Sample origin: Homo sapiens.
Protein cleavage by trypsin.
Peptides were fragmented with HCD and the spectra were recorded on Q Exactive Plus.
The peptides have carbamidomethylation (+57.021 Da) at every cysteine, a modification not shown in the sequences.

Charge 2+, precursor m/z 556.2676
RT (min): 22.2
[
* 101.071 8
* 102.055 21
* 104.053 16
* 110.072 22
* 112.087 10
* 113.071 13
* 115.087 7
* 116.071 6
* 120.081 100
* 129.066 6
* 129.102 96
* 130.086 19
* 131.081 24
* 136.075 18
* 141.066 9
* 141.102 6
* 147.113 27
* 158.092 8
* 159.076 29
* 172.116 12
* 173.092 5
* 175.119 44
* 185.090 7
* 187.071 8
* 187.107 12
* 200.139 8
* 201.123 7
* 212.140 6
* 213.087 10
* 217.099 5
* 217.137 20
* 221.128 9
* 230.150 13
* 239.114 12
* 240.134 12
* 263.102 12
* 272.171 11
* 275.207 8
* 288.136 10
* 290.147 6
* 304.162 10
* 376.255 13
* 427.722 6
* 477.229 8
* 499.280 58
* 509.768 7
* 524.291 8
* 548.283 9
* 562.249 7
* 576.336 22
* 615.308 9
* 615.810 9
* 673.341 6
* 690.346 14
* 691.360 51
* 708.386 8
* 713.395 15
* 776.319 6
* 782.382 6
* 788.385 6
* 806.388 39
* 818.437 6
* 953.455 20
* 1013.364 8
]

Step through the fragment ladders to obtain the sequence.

For precursor m/z 556.2676 and charge 2+: neutral mass 1110.521 Da.

Beginning at water plus a proton (19.018), read the y ions from the C-terminus:
y1 147.113: +128.095 = K
y2 275.207: +128.094 = K
y3 376.255: +101.048 = T
y5 576.336: +200.081 = a gap that fits A + E (order open)
y6 691.360: +115.024 = perhaps D
y7 806.388: +115.028 = D
y8 953.455: +147.067 = F
Gap from the last y ion to MH+: 158.07 = a gap that fits A + S, or G + T (order open)

These singly charged ions give only part of the sequence: [158.07 Da]FD[115.024 Da][200.081 Da]TKK.

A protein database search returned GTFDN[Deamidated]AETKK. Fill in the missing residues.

158.07 Da is GT, whose residues add up to 158.069.
115.024 Da is N[Deamidated], whose residues add up to 115.027.
200.081 Da is AE, whose residues add up to 200.080.
Its calculated mass is 1110.519 Da, and the precursor gives 1110.521.

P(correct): 99%
Assignments:
102.055  imm(E)
120.081  imm(F)
129.102  y1-18
130.086  y1-17
131.081  a2
141.066  b2-18
147.113  y1
159.076  b2
275.207  y2
288.136  b3-18
376.255  y3
477.229  y8^2
576.336  y5
691.360  y6
788.385  y7-18
806.388  y7
953.455  y8